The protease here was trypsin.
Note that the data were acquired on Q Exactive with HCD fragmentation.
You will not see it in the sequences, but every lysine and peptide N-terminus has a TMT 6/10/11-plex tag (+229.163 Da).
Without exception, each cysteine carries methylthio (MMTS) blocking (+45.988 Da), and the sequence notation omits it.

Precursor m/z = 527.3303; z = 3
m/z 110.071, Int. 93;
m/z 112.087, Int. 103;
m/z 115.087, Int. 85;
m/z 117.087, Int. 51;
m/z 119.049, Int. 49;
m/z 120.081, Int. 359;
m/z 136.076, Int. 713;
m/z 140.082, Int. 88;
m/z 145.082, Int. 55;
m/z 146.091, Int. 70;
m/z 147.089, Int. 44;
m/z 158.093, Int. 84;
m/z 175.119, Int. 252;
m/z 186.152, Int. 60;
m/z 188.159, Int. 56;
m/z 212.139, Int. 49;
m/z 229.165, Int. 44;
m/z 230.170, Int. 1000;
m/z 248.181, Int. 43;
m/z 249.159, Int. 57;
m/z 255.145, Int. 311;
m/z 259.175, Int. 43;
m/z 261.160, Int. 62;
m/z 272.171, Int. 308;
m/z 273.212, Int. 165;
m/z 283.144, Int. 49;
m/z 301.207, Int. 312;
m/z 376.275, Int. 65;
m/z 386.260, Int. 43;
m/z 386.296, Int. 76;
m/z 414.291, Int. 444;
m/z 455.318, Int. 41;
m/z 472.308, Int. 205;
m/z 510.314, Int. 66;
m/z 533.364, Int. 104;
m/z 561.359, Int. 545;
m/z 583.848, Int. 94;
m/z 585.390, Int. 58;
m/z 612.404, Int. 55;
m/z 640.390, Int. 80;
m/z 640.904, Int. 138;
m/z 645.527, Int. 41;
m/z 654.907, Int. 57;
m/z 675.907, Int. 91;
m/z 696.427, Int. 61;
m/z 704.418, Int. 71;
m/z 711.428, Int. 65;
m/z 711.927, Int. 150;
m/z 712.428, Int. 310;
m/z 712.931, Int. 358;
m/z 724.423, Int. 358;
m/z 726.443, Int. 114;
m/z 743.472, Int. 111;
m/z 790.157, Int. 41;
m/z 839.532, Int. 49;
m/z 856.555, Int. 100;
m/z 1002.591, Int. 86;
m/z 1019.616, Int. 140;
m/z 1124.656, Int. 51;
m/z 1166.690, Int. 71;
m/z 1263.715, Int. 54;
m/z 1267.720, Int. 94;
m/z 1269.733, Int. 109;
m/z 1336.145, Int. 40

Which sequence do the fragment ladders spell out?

The precursor's neutral mass is 1578.969 Da, given m/z 527.3303 and charge 3+.

The y ladder begins at 19.018 (water plus a proton) and is read from the C-terminus:
y1 175.119: +156.101 = R
y2 272.171: +97.052 = P
y4 743.472: +471.301 = a gap, perhaps K(+229.16) + N
y5 856.555: +113.083 = L/I
y6 1019.616: +163.061 = Y
y7 1166.690: +147.074 = F
Step from the final y ion to the whole peptide (MH+): 413.29 = a gap, perhaps A + L/I, after taking off the terminal +229.16

Reading from the N-terminal end, the b series starts at a proton (1.007):
b1 301.207: +300.200 = A with the terminal +229.16
b2 414.291: +113.084 = L/I
b3 561.359: +147.068 = F
b4 724.423: +163.064 = Y

So far the sequence reads ALFYL[471.301]PR, with masses in place of the unread parts. Leu and Ile weigh the same, so both are written L.

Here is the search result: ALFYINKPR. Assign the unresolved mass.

471.301 = NK[+229.1629] (calculated 471.301)
The peptide's calculated mass is 1578.965 Da.

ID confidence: 99%
Matched peaks: 112.09 -> imm. R-NH3; 120.08 -> imm. F; 136.08 -> imm. Y; 158.09 -> y1-NH3; 175.12 -> y1; 230.17 -> whole tag; 255.15 -> y2-NH3; 261.16 -> internal LF; 272.17 -> y2; 273.21 -> a1; 301.21 -> b1; 386.30 -> a2; 414.29 -> b2; 455.32 -> internal KP; 472.31 -> internal NK; 510.31 -> y6²⁺; 533.36 -> a3; 561.36 -> b3; 583.85 -> y7²⁺; 585.39 -> internal INK; 612.40 -> y3-NH3; 640.39 -> y8²⁺; 654.91 -> b7²⁺; 696.43 -> a4; 724.42 -> b4; 726.44 -> y4-NH3; 743.47 -> y4; 839.53 -> y5-NH3; 856.56 -> y5; 1002.59 -> y6-NH3; 1019.62 -> y6; 1166.69 -> y7